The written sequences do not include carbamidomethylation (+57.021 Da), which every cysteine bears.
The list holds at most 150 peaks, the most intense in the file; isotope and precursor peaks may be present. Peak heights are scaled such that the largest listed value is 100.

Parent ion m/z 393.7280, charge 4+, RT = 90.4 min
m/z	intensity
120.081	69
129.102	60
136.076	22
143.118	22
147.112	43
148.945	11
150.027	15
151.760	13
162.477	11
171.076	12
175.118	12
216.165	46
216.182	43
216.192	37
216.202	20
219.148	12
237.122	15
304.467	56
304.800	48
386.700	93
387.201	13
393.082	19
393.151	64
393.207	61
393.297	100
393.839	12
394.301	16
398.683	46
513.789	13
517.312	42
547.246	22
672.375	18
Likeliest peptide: KLAFGLGLPKDEQR
Probability correct: 0.90
Chemical formula: C71H118N20O20; Precursor mass error: -0.1 ppm; Backbone bonds with an ion: 4 of 13; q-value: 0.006; Stretches of unproven order: K1-G5, L6-L8, P9-K10, D11-Q13
Identified fragments: 175.12 y1 | 547.25 y4 | 386.70 y6++ | 517.31 b5 | 120.08 imm(F) | 387.20 y6++ M+1

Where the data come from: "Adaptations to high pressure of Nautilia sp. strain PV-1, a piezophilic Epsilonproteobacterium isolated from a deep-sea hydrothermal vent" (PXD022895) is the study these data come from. The biological source of the sample is Nautilia sp. PV-1. Sample conditions: strain: PV-1; material: cells; genome: NZ_CP026530. Digested with trypsin. The instrument in this experiment was Q Exactive HF.